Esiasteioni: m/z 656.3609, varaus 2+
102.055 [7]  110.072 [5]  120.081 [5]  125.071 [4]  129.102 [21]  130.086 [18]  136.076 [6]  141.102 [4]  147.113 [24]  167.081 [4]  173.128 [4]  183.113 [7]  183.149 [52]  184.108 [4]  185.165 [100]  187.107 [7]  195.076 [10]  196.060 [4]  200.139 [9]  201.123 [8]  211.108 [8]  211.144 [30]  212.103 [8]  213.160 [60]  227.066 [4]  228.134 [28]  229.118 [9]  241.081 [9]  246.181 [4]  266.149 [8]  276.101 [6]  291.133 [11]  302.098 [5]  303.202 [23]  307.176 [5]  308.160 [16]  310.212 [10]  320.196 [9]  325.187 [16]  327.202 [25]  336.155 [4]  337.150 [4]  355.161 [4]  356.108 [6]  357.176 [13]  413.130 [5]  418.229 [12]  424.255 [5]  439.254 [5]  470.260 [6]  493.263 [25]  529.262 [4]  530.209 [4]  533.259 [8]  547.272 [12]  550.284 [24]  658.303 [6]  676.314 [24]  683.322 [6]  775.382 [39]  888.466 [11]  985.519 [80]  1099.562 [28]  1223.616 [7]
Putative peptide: VLNPIVEEDGVK
Confidence: 99%
Other contenders: none found
PTMs: none | Formula: C58H98N14O20 | Theoretical neutral mass: 1310.7082 Da | Mass error: -0.7 ppm | Share of listed intensity explained: 80% | Bond coverage: 10 of 11 | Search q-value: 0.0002 | Protein match: Bm8701 (Bm8701, A0A0H5S1Y9) | Residues: 86-97 | Measured neutral mass: 1310.707 Da | Order not shown by the fragments: V1-L2
Fragment annotation:
  102.055 Imm-E
  129.102 y1-H2O
  130.086 y1-NH3
  147.113 y1
  183.149 PI-CO internal
  184.108 NP-CO internal
  185.165 a2
  200.139 LN-CO internal
  201.123 VE-CO internal
  211.108 VE-H2O internal
  211.144 PI internal
  212.103 NP internal
  213.160 b2
  228.134 LN internal
  229.118 VE internal
  246.181 y2
  302.098 EDG internal
  303.202 y3
  310.212 PIV internal
  325.187 LNP internal
  327.202 b3
  418.229 y4
  424.255 b4
  439.254 PIVE internal
  493.263 y9²⁺
  529.262 y5-H2O
  547.272 y5
  550.284 y10²⁺
  658.303 y6-H2O
  676.314 y6
  683.322 PIVEED internal
  775.382 y7
  888.466 y8
  985.519 y9
  1099.562 y10

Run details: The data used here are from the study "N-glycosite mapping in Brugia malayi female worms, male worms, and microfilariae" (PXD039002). The sample originates from Brugia malayi. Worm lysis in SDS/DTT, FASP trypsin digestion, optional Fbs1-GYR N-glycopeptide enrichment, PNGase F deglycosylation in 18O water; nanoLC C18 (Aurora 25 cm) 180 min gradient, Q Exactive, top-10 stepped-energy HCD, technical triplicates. Experimental condition: material: microfilariae; time: microfilariae; treatment: PNGase F deglycosylation in 18O water; extract: total tryptic peptides (no enrichment). Enzyme: trypsin. Which instrument and fragmentation? Q Exactive and HCD.